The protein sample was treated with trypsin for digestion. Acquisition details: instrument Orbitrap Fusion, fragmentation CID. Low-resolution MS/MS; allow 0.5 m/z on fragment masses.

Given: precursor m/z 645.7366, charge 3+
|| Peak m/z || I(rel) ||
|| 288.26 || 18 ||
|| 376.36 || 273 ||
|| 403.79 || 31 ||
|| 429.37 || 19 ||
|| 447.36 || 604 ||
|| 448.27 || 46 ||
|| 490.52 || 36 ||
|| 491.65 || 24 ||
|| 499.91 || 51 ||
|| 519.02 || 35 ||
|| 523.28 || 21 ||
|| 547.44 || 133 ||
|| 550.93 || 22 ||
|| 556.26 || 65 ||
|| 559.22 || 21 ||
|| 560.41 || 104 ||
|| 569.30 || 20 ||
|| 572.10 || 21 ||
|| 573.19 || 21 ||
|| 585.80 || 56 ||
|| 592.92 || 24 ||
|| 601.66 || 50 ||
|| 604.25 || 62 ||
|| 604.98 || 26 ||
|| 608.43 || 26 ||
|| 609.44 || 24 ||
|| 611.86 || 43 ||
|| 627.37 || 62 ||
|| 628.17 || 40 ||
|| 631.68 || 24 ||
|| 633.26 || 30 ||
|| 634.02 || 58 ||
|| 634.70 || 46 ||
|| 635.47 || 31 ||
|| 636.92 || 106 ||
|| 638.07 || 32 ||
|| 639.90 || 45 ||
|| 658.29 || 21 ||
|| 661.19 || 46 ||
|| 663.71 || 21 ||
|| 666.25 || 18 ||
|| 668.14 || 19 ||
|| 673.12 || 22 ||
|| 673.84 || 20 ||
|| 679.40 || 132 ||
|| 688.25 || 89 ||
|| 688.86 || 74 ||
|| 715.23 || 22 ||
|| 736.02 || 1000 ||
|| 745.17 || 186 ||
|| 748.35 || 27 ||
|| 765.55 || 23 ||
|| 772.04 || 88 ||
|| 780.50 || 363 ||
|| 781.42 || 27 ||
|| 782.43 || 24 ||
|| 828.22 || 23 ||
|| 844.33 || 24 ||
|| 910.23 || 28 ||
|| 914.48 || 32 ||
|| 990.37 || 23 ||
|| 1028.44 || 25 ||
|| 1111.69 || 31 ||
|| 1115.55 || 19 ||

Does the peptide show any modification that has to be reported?
Yes. Modification entry: a TMT 6/10/11-plex tag on the N-terminus and a TMT 6/10/11-plex tag on K13.

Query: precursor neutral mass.
M = (m/z − 1.00728) × 3 = 1934.188 Da.

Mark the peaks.
ion	m/z
y1 +K[TMT6plex]	376.36
y2 +A	447.36
y3 +L	560.41
b8	1111.69
b10^2 +YT	688.25
b11^2 +L	745.17
b12^2 +A	780.50
b8-18^2	547.44
b10-18^2	679.40
b11-18^2	736.02
y2 M+1	448.27

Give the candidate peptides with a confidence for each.
[TMT6plex]-IVLQDLSLYTLAK[TMT6plex]
Estimated probability: 99%